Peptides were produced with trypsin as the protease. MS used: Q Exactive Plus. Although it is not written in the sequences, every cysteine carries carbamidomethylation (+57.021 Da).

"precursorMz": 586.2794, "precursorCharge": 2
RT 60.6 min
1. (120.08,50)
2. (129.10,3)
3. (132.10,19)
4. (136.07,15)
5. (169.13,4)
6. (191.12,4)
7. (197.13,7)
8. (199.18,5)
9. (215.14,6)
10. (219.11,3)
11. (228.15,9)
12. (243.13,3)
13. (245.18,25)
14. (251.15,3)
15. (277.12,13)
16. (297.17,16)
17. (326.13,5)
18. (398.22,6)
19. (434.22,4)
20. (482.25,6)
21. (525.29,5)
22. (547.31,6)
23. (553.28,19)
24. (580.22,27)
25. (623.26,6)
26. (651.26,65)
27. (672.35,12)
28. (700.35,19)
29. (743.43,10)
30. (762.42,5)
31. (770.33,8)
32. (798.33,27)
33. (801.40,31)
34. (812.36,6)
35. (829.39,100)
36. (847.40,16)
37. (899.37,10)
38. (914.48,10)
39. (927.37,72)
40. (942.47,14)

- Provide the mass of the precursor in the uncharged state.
  Computed: 1170.544 Da. Method: (m/z − 1.00728) × 2.

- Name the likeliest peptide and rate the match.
  RAS[Phospho]GQAFELI
Estimated confidence: 99%

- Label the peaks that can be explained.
  829.39  b8-H3PO4
927.37  b8
651.26  b6
120.08  imm(F)
798.33  b7
580.22  b5
245.18  y2
700.35  b7-H3PO4
553.28  b6-H3PO4
132.10  y1
297.17  b3-H3PO4
942.47  b9-H3PO4
277.12  int. FE
899.37  a8
228.15  b2
770.33  a7
482.25  b5-H3PO4
623.26  a6
215.14  int. EL-CO
326.13  b6^2
191.12  int. AF-CO
219.11  int. AF
243.13  int. EL

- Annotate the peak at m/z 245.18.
  That peak, m/z 245.18, is y2: the last 2 residues (LI), charge 1+.

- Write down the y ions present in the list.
  y1 and y2.

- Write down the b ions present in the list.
  b2, b5, b6, b7 and b8.